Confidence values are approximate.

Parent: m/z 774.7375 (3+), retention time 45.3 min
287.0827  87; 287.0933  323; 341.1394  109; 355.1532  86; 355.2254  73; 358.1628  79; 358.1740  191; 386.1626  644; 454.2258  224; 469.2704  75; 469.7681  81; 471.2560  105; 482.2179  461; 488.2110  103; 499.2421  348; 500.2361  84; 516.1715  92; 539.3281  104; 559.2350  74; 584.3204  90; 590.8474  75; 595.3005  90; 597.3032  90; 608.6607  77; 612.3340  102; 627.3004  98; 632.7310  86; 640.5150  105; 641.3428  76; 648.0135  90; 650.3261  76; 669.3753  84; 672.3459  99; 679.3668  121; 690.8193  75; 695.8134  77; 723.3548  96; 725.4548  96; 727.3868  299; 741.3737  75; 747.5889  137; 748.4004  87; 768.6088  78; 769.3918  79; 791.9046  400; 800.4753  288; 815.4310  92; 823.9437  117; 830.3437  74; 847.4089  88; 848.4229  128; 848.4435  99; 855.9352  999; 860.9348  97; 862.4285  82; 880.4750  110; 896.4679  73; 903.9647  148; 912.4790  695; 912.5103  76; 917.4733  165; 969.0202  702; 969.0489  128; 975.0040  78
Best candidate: DGNVLLQEM[Oxidation]QIQHPTASLIAK (prob. 90%)
Modified residues: oxidation on M9 | Theoretical neutral mass: 2321.2049 Da | Precursor error: -6.1 ppm | Explained intensity: 58% | Backbone bonds with an ion: 8 of 20 | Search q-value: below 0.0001 | Order taken from the database: D1-N3, M9-Q12, P14-K21
Assignments: b_3 at 287.0933, b_4 at 386.1626, y_9²⁺ at 469.2704, y_9²⁺ iso1 at 469.7681, b_5-NH3 at 482.2179, b_5 at 499.2421, b_6-NH3 at 595.3005, b_6 at 612.3340, y_18³⁺ at 679.3668, b_7-NH3 at 723.3548, y_13²⁺ at 727.3868, y_14²⁺ at 791.9046, y_8 at 800.4753, y_15-NH3²⁺ at 847.4089, y_15²⁺ at 855.9352, y_16-CH4SO²⁺ at 880.4750, y_16-NH3²⁺ at 903.9647, y_16²⁺ at 912.4790, y_17²⁺ at 969.0202

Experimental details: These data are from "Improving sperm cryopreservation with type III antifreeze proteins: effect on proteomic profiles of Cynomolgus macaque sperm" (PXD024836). Experimental condition: organism: Macaca fascicularis; material: sperm. Proteolysis: trypsin. The instrument was timsTOF Pro.